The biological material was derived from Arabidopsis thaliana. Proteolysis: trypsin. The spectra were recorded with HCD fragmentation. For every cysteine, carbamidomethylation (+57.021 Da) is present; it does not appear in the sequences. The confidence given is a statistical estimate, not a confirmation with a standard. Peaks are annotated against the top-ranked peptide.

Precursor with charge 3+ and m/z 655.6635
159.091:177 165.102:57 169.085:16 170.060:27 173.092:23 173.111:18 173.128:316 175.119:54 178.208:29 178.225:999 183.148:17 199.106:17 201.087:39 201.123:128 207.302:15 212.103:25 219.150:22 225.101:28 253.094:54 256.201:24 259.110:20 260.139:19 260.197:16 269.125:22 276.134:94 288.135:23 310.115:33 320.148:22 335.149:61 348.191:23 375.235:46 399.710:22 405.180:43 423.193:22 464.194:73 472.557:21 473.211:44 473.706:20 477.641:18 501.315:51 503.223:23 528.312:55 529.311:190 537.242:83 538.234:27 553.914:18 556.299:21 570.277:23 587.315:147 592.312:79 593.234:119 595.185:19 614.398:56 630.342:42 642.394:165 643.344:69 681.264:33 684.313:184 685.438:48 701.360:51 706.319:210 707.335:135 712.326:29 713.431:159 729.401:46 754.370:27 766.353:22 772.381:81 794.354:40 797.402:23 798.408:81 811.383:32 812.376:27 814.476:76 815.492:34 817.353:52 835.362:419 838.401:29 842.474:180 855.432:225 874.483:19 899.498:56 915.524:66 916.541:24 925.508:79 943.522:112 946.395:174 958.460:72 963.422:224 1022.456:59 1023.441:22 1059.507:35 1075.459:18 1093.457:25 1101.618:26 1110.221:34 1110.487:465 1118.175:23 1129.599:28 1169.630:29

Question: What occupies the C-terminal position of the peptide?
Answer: It is lysine (K).

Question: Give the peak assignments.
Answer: y2 260.20, y5 592.31, y6 707.34, y8 1022.46, b5 529.31, b6 642.39, b7 713.43, b8 842.47, b9 943.52, b10 1129.60, y5-CH4SO 528.31, y6-CH4SO 643.34, y7-CH4SO 772.38, y8-CH4SO 958.46, y8-NH3++ 503.22, y9-CH4SO 1059.51, b9-H2O 925.51, b10-H2O++ 556.30, a5 501.32, a6 614.40, a7 685.44, a8 814.48, a9 915.52, imm W 159.09

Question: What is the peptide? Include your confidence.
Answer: RTGTIIAETWEDGQM(+15.99)LK (high, 99%)